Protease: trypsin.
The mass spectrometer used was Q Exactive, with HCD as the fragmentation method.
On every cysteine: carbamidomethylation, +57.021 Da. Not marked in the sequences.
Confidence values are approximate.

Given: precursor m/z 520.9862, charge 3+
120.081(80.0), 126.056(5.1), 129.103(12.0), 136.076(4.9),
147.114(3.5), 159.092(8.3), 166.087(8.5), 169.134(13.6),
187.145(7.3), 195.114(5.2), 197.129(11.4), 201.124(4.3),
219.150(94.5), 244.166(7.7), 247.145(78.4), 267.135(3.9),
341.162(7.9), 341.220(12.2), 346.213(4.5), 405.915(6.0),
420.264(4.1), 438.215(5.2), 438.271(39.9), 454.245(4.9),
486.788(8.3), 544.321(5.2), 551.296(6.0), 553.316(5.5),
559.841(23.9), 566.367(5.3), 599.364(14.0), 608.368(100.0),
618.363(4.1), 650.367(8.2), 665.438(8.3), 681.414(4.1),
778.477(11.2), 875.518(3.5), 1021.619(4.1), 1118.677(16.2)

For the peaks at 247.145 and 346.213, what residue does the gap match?
Delta = 99.068; match: valine (V) (residue mass 99.068).

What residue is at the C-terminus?
That is lysine (K).

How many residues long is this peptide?
The peptide is 14 residues long.

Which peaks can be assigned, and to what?
147.114,y1
244.166,y2
341.220,y3
438.271,y4
566.367,y5
665.438,y6
1021.619,y9
1118.677,y10
559.841,y10 2+
608.368,y11 2+
405.915,y11 3+
247.145,b2
346.213,b3
129.103,y1-H2O
420.264,y4-H2O
219.150,a2
169.134,internal VP-CO
195.114,internal PP
197.129,internal VP
341.162,internal PGW
438.215,internal PPGW
454.245,internal PGWI
551.296,internal PPGWI
553.316,internal PGWIV
650.367,internal PPGWIV
681.414,internal PGWIVK
120.081,imm F
159.092,imm W

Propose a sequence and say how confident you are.
VFVPPGWIVKPPPK
Match probability: 0.99